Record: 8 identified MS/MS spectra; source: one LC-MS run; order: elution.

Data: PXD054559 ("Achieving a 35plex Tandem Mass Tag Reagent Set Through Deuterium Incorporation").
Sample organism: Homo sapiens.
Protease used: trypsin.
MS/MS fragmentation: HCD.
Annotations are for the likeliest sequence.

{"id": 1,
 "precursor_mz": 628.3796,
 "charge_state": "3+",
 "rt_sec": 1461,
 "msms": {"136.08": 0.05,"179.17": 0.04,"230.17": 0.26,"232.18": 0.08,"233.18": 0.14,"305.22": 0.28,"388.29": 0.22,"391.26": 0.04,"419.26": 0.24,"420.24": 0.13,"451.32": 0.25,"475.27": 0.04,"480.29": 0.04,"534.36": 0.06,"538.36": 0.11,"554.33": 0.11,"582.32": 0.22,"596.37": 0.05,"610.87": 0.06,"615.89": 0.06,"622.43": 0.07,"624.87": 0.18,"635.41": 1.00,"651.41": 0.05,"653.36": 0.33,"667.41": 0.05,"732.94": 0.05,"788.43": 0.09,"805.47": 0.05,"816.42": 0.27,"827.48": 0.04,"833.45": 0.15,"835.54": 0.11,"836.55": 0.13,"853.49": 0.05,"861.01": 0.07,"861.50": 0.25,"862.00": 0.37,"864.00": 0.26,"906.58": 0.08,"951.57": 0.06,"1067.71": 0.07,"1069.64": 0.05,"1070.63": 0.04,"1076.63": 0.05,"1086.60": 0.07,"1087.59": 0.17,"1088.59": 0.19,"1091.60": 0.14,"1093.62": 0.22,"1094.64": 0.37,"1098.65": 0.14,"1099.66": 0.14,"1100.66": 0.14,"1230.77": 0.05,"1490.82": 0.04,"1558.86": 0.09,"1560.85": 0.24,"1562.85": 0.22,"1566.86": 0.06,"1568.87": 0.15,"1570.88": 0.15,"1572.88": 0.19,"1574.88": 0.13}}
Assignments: {"451.32": "y1 +K[TMTpro]", "538.36": "y2 +S", "635.41": "y3 +P", "1067.71": "y4 +K[TMTpro]", "534.36": "y4(2+)", "1230.77": "y5 +Y", "615.89": "y5(2+)", "651.41": "y6(2+) +A", "732.94": "y7(2+) +Y", "419.26": "b1 +[TMTpro]-N", "582.32": "b2 +Y", "653.36": "b3 +A", "816.42": "b4 +Y", "624.87": "b5(2+) +K[TMTpro]", "391.26": "a1", "554.33": "a2", "788.43": "a4", "667.41": "internal AYK[TMTpro]", "136.08": "immonium Y", "305.22": "cleaved tag"}
Call: [TMTpro]-NYAYK[TMTpro]PSK[TMTpro] (0.99)
Theoretical neutral mass: 1882.1134 Da
Cleavages seen: 7 of 7
Stretches of unproven order: none

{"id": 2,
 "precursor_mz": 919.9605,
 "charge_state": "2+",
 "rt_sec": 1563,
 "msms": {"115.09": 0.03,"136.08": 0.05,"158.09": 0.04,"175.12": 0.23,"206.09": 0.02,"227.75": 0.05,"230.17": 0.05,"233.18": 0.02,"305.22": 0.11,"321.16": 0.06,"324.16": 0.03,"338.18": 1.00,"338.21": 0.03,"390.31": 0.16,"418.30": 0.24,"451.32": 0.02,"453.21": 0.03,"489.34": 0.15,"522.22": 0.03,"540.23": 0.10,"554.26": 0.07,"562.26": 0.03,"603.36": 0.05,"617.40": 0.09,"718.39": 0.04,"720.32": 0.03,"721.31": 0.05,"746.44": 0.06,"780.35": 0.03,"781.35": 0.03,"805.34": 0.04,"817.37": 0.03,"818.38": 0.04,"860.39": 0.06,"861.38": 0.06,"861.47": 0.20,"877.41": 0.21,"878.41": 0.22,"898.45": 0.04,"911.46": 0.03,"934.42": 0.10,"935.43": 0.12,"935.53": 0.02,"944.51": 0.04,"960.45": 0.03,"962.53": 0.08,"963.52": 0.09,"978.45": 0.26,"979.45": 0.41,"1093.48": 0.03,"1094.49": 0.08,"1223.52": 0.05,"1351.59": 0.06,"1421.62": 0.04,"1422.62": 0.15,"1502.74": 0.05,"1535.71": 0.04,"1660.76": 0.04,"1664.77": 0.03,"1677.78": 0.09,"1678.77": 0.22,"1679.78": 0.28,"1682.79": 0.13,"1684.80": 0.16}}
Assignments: {"175.12": "y1 +R", "338.18": "y2 +Y", "453.21": "y3 +D", "554.26": "y4 +T", "780.35": "y6 +PE", "877.41": "y7 +P", "978.45": "y8 +T", "1093.48": "y9 +D", "1421.62": "y12 +AQE", "418.30": "b1 +[TMTpro]-L", "489.34": "b2 +A", "617.40": "b3 +Q", "746.44": "b4 +E", "861.47": "b5 +D", "158.09": "y1-NH3", "321.16": "y2-NH3", "860.39": "y7-NH3", "960.45": "y8-H2O", "944.51": "b6-H2O", "390.31": "a1", "324.16": "internal PPE", "540.23": "internal PPETD", "136.08": "immonium Y", "305.22": "cleaved tag", "878.41": "y7 M+1"}
Call: [TMTpro]-LAQEDTPPETDYR (0.99)
Theoretical neutral mass: 1837.9019 Da
Cleavages seen: 11 of 12
Stretches of unproven order: P8-E9

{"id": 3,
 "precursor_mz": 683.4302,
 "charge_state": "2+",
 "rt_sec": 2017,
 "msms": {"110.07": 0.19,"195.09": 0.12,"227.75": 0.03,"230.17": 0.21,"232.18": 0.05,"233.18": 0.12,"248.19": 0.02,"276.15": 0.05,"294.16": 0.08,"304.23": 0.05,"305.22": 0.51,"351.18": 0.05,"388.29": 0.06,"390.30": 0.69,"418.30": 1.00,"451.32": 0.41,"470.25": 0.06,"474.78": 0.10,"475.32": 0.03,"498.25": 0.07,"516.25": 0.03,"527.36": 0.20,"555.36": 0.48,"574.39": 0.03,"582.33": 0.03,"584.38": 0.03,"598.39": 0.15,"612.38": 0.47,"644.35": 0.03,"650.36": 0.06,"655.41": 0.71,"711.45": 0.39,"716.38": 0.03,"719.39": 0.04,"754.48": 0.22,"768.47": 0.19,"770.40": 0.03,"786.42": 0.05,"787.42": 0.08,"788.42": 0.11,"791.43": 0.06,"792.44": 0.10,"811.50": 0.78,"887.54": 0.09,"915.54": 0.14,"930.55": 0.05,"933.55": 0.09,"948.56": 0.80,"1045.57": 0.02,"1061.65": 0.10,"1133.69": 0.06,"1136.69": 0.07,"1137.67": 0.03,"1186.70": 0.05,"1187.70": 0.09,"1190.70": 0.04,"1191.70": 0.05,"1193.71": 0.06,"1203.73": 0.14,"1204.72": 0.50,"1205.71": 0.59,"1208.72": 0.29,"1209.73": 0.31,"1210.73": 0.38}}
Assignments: {"451.32": "y1 +K[TMTpro]", "598.39": "y2 +F", "655.41": "y3 +G", "754.48": "y4 +V", "811.50": "y5 +G", "948.56": "y6 +H", "474.78": "y6(2+)", "418.30": "b1 +[TMTpro]-I", "555.36": "b2 +H", "612.38": "b3 +G", "711.45": "b4 +V", "768.47": "b5 +G", "915.54": "b6 +F", "390.30": "a1", "527.36": "a2", "584.38": "a3", "887.54": "a6", "195.09": "internal HG", "294.16": "internal HGV", "351.18": "internal HGVG", "110.07": "immonium H", "305.22": "cleaved tag"}
Call: [TMTpro]-IHGVGFK[TMTpro] (0.99)
Theoretical neutral mass: 1364.8426 Da
Cleavages seen: 6 of 6
Stretches of unproven order: none

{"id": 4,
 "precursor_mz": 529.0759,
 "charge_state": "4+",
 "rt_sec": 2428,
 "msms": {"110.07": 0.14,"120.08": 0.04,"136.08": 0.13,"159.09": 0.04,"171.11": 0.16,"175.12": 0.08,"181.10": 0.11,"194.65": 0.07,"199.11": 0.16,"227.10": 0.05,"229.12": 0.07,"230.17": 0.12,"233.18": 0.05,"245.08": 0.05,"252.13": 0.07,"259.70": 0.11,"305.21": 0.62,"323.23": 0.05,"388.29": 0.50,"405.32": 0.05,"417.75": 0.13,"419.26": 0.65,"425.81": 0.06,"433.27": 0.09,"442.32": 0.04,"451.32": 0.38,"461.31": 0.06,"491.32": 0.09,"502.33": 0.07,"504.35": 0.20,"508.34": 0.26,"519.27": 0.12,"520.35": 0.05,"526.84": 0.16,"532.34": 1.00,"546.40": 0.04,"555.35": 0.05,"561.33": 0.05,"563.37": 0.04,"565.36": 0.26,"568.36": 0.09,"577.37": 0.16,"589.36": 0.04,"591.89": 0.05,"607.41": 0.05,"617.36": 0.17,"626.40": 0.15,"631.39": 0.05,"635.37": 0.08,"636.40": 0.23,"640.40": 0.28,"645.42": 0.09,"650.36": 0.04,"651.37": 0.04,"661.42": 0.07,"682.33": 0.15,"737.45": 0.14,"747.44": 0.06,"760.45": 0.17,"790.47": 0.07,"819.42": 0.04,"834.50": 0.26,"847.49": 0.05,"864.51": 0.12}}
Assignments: {"451.32": "y1 +K[TMTpro]", "565.36": "y2 +N", "636.40": "y3 +A", "737.45": "y4 +T", "834.50": "y5 +P", "417.75": "y5(2+)", "419.26": "b1 +[TMTpro]-N", "532.34": "b2 +I", "645.42": "b3 +L", "760.45": "b4 +D", "847.49": "b5 +S", "640.40": "b6(2+) +K[TMTpro]", "631.39": "b6-H2O(2+)", "504.35": "a2", "171.11": "internal PT-CO", "181.10": "internal PT-H2O", "199.11": "internal PT", "229.12": "internal LD", "617.36": "internal DSK[TMTpro]-H2O", "635.37": "internal DSK[TMTpro]", "305.21": "cleaved tag"}
Call: [TMTpro]-NILDSK[TMTpro]PTANK[TMTpro] (0.99)
Theoretical neutral mass: 2112.2724 Da
Cleavages seen: 10 of 10
Stretches of unproven order: none

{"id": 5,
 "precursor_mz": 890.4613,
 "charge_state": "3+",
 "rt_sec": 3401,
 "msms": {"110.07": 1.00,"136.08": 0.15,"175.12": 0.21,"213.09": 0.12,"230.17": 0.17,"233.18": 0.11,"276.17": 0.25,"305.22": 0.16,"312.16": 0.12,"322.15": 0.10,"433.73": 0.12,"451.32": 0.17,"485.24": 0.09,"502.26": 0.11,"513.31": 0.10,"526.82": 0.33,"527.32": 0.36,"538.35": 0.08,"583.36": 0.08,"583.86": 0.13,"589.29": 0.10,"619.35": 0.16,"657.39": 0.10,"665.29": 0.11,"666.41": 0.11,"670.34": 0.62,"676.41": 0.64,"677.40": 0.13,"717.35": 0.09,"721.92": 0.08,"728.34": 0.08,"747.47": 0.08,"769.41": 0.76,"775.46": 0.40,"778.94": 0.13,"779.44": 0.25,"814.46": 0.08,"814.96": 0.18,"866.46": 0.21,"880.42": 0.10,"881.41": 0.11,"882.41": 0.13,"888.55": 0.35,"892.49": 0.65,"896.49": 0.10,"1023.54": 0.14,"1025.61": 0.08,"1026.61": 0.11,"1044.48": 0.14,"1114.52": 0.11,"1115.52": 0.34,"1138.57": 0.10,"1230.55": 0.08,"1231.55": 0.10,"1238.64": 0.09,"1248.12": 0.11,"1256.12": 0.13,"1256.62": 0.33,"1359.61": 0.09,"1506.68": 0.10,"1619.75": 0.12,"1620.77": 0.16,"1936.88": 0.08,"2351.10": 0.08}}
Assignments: {"175.12": "y1 +R", "276.17": "y2 +T", "502.26": "y4 +PE", "589.29": "y5 +S", "717.35": "y6 +Q", "880.42": "y7 +Y", "1114.52": "y9 +AY", "526.82": "b4(2+)", "583.36": "b5(2+) +L", "485.24": "y4-NH3", "136.08": "immonium Y", "305.22": "cleaved tag", "527.32": "b4(2+) M+1"}
Call: [TMTpro]-K[TMTpro]AEDLFQDAYYQSPETR (0.90)
Theoretical neutral mass: 2668.3630 Da
Cleavages seen: 9 of 16
Stretches of unproven order: K1-D4, F6-D8, A9-Y10, P14-E15

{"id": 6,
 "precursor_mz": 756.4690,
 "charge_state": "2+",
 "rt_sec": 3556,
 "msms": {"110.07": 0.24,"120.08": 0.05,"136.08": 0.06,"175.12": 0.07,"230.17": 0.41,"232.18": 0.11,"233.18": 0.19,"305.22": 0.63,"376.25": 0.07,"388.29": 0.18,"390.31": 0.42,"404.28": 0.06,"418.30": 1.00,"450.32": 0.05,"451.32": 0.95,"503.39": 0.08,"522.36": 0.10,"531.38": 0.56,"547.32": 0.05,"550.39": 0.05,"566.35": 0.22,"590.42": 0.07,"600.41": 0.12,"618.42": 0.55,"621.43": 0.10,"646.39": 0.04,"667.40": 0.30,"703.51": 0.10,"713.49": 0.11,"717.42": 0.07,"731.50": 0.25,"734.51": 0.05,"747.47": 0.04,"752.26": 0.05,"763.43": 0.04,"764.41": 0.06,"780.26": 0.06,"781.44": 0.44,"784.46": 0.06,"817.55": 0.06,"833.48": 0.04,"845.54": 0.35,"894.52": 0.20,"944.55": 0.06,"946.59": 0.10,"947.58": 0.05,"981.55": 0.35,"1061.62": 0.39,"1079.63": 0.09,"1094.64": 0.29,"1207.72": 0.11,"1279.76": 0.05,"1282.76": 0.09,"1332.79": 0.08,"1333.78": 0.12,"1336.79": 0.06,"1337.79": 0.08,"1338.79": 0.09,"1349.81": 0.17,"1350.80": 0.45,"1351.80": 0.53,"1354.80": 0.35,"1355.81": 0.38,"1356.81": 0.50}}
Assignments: {"451.32": "y1 +K[TMTpro]", "566.35": "y2 +D", "667.40": "y3 +T", "781.44": "y4 +N", "894.52": "y5 +L", "981.55": "y6 +S", "1094.64": "y7 +L", "418.30": "b1 +[TMTpro]-L", "531.38": "b2 +L", "618.42": "b3 +S", "731.50": "b4 +L", "845.54": "b5 +N", "946.59": "b6 +T", "1061.62": "b7 +D", "763.43": "y4-H2O", "764.41": "y4-NH3", "600.41": "b3-H2O", "713.49": "b4-H2O", "390.31": "a1", "503.39": "a2", "590.42": "a3", "703.51": "a4", "817.55": "a5", "747.47": "p-H2O(2+)", "305.22": "cleaved tag"}
Call: [TMTpro]-LLSLNTDK[TMTpro] (0.99)
Theoretical neutral mass: 1510.9216 Da
Cleavages seen: 7 of 7
Stretches of unproven order: none

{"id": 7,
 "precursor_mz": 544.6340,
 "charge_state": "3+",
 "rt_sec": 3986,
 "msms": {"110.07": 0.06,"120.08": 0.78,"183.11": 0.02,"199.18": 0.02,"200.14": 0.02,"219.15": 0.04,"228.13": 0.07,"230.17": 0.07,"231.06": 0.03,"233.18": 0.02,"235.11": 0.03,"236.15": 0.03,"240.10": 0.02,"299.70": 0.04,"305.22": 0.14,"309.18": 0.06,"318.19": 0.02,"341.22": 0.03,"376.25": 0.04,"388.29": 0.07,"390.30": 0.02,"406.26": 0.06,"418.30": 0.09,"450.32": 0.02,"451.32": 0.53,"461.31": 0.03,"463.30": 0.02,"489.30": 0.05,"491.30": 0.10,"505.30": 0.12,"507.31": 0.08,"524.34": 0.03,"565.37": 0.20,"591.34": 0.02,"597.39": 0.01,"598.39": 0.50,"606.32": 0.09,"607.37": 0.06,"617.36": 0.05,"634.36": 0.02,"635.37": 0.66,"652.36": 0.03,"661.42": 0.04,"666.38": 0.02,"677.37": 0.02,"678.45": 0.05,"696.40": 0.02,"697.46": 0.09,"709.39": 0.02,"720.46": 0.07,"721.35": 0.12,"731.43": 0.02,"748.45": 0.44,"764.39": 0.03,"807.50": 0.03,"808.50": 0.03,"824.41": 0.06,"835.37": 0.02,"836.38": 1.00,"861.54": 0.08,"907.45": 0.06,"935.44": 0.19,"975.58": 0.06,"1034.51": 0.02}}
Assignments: {"451.32": "y1 +K[TMTpro]", "598.39": "y2 +F", "299.70": "y2(2+)", "697.46": "y3 +V", "491.30": "b1 +[TMTpro]-W", "606.32": "b2 +D", "721.35": "b3 +D", "836.38": "b4 +D", "935.44": "b5 +V", "1034.51": "b6 +V", "463.30": "a1", "907.45": "a5", "231.06": "internal DD", "120.08": "immonium F", "305.22": "cleaved tag"}
Call: [TMTpro]-WDDDVVFK[TMTpro] (0.99)
Theoretical neutral mass: 1630.8852 Da
Cleavages seen: 7 of 7
Stretches of unproven order: none

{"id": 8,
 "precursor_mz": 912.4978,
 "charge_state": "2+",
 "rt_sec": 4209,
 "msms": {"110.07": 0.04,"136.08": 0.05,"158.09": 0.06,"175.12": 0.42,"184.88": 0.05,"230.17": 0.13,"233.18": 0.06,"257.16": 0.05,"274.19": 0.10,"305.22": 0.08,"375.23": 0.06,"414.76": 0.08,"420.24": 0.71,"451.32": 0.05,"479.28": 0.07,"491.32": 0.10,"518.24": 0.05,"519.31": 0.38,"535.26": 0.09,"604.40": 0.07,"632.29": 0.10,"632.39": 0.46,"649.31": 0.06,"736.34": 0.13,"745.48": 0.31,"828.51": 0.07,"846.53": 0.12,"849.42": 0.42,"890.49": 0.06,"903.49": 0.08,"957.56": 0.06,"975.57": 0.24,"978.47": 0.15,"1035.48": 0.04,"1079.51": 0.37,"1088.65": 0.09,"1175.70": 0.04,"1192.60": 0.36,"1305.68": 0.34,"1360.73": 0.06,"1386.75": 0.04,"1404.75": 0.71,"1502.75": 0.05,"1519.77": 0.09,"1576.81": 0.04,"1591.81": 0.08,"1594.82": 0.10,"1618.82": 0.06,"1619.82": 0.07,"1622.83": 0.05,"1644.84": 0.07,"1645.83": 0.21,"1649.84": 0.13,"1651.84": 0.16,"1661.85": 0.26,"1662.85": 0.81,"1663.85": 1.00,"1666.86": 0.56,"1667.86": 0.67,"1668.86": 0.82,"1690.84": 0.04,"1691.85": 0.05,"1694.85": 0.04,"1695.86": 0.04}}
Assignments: {"175.12": "y1 +R", "274.19": "y2 +V", "375.23": "y3 +T", "535.26": "y4 +C[Carbamidomethyl]", "649.31": "y5 +N", "736.34": "y6 +S", "849.42": "y7 +L", "978.47": "y8 +E", "1079.51": "y9 +T", "1192.60": "y10 +L", "1305.68": "y11 +L", "1404.75": "y12 +V", "420.24": "b1 +[TMTpro]-D", "519.31": "b2 +V", "632.39": "b3 +L", "745.48": "b4 +L", "846.53": "b5 +T", "975.57": "b6 +E", "1088.65": "b7 +L", "158.09": "y1-NH3", "257.16": "y2-NH3", "518.24": "y4-NH3", "632.29": "y5-NH3", "1386.75": "y12-H2O", "828.51": "b5-H2O", "957.56": "b6-H2O", "491.32": "a2", "604.40": "a3", "903.49": "p-H2O(2+)", "305.22": "cleaved tag"}
Call: [TMTpro]-DVLLTELSNC[Carbamidomethyl]TVR (0.99)
Theoretical neutral mass: 1822.9783 Da
Cleavages seen: 12 of 12
Stretches of unproven order: none